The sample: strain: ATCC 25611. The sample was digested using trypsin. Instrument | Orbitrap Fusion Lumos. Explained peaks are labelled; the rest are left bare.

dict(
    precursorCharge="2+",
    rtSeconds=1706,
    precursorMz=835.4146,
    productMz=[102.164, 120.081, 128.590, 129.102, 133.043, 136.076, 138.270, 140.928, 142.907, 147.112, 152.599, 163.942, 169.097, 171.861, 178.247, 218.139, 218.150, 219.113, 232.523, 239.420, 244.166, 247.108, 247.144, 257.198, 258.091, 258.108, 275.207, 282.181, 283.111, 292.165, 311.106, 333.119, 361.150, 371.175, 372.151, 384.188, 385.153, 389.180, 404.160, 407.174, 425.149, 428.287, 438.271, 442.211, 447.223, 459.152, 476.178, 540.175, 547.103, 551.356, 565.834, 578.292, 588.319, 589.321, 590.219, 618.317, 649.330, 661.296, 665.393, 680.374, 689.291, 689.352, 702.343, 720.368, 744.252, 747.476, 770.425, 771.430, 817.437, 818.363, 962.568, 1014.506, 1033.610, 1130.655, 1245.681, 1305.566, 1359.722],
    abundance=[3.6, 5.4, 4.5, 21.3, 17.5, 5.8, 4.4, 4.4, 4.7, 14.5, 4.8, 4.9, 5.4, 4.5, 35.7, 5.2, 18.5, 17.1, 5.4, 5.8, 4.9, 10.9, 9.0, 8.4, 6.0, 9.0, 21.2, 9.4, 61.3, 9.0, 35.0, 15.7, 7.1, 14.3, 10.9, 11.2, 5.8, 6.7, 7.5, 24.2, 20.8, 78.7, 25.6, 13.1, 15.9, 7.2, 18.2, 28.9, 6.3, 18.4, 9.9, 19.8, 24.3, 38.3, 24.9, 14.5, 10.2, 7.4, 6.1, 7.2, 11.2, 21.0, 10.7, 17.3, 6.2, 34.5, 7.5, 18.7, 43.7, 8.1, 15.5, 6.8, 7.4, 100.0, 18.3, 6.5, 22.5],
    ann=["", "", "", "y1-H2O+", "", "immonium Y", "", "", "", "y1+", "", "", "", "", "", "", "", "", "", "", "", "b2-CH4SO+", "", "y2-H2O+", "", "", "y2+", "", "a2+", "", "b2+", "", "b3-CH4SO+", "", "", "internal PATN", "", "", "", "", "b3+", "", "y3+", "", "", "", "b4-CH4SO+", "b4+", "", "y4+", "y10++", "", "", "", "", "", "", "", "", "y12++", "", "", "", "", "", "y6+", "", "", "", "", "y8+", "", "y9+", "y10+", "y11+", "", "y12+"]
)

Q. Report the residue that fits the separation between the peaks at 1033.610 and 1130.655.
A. Observed difference: 97.045. Matching residue: proline (P). Residue mass: 97.053.

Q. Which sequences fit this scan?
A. M[+15.9949]YNDPATNPVLYKK
Conf.: 99%

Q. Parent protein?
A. Uncharacterized protein (CTM46_01885, A0A2D3LI64), residues 187 to 200; number of other genes with the same peptide: 4.